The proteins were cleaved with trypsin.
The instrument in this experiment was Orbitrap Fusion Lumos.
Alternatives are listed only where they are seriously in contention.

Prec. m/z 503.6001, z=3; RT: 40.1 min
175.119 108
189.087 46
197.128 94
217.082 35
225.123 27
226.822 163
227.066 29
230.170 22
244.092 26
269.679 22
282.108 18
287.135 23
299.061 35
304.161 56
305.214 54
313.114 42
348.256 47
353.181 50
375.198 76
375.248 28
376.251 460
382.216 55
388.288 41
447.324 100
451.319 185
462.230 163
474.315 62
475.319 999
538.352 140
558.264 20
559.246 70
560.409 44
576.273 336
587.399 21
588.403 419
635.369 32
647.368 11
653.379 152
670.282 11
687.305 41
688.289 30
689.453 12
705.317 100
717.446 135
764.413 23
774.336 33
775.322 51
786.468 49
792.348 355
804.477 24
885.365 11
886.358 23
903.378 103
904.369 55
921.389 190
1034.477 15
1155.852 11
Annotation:
475.319  b2+
376.251  b1+
588.403  b3+
792.348  y7+
576.273  y5+
921.389  y8+
462.230  y4+
717.446  b4+
175.119  y1+
903.378  y8-H2O+
447.324  a2+
705.317  y6+
375.198  y3+
559.246  y5-NH3+
304.161  y2+
904.369  y8-NH3+
305.214  tag ion
775.322  y7-NH3+
786.468  b5-H2O+
348.256  a1+
189.087  int. ES-CO
560.409  a3+
687.305  y6-H2O+
217.082  int. ES
774.336  y7-H2O+
688.289  y6-NH3+
244.092  int. EN
804.477  b5+
287.135  y2-NH3+
558.264  y5-H2O+
1034.477  y9+
689.453  a4+
Candidate peptides:
1) (tmtpro)-AVIESENSAER, probability 0.99
Molecular formula: C56[13C]7H106N16[15N]2O24; Calculated monoisotopic mass: 1507.7803 Da; Intensity explained: 77%; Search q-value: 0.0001; Order taken from the database: none